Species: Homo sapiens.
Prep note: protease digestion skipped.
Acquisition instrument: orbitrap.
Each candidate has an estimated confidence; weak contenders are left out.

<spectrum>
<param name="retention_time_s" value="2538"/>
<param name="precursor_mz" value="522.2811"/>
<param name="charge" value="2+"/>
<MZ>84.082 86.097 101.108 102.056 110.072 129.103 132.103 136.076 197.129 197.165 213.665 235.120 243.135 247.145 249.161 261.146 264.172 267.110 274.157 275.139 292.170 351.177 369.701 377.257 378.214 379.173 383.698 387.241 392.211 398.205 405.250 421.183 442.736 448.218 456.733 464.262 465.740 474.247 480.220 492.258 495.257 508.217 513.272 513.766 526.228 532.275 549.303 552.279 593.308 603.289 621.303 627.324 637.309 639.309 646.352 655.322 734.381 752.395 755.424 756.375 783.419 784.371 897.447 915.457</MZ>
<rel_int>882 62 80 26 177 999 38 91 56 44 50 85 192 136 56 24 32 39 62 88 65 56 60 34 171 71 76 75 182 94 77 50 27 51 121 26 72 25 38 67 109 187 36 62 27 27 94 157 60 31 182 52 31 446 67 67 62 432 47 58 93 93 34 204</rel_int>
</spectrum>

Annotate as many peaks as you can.
132.103 → y1
261.146 → y2
398.205 → y3
495.257 → y4
552.279 → y5
639.309 → y6
752.395 → y7
915.457 → y8
292.170 → b2
405.250 → b3
549.303 → b5
646.352 → b6
783.419 → b7
392.211 → b7++
456.733 → b8++
243.135 → y2-H2O
621.303 → y6-H2O
734.381 → y7-H2O
897.447 → y8-H2O
274.157 → b2-H2O
275.139 → b2-NH3
387.241 → b3-H2O
532.275 → b5-NH3
383.698 → b7-NH3++
448.218 → b8-NH3++
101.108 → a1
264.172 → a2
377.257 → a3
755.424 → a7
513.272 → prec-H2O++
513.766 → prec-NH3++
235.120 → internal PH
267.110 → internal HE
379.173 → internal SGPH
421.183 → internal GPHE
84.082 → imm. K-NH3
86.097 → imm. L/I
102.056 → imm. E
110.072 → imm. H
136.076 → imm. Y

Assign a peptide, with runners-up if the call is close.
KYISGPHEL
Assignment confidence: very high, 99%

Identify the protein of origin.
Centromere protein F (CENPF, P49454), residues 1271 to 1279.

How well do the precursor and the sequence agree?
The calculated m/z comes out at 522.2796, for an error of +2.8 ppm.

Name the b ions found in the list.
b2, b3, b5, b6, b7 and b8.